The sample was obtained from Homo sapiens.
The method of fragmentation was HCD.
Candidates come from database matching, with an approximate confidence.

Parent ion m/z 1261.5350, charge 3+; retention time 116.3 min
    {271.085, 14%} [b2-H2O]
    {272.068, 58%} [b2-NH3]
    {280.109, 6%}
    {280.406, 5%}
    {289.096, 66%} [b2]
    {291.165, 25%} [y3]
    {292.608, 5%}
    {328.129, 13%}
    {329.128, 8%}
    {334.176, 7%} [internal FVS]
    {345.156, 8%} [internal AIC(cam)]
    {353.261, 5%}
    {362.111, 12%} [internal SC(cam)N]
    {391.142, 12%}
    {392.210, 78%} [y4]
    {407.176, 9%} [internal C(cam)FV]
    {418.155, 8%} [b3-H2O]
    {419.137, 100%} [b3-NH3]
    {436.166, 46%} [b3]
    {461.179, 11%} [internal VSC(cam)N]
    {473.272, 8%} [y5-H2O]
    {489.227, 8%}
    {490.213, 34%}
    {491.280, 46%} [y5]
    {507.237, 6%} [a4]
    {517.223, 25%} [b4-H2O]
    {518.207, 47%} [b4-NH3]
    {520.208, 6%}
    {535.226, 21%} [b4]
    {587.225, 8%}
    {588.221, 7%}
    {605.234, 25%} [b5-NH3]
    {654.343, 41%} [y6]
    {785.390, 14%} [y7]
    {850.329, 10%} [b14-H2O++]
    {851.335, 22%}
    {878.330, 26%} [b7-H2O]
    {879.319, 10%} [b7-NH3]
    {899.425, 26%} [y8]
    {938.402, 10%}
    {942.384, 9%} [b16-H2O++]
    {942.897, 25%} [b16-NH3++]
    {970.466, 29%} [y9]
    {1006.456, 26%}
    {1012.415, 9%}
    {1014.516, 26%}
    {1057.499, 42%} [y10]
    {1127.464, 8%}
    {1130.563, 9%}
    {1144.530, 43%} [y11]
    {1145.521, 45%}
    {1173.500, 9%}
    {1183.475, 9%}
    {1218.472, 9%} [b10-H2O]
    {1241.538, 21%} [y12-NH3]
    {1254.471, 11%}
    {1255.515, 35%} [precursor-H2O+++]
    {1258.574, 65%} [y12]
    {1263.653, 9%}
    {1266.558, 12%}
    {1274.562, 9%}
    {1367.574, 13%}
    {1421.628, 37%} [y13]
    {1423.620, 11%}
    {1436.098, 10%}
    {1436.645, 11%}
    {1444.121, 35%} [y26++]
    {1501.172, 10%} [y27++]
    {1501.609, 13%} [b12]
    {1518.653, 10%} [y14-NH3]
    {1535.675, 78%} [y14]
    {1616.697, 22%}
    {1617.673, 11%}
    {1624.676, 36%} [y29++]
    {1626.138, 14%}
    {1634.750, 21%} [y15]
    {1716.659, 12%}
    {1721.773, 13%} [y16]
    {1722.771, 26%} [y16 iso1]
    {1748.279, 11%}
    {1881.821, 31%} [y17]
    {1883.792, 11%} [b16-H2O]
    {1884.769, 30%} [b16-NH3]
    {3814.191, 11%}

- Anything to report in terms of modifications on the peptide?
  Yes, it carries carbamidomethylation on C2, carbamidomethylation on C6 and carbamidomethylation on C17.

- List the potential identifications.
  QC(cam)FVSC(cam)NPQDQHTDAIC(cam)SVNYNSSANMYVTGSK, 99%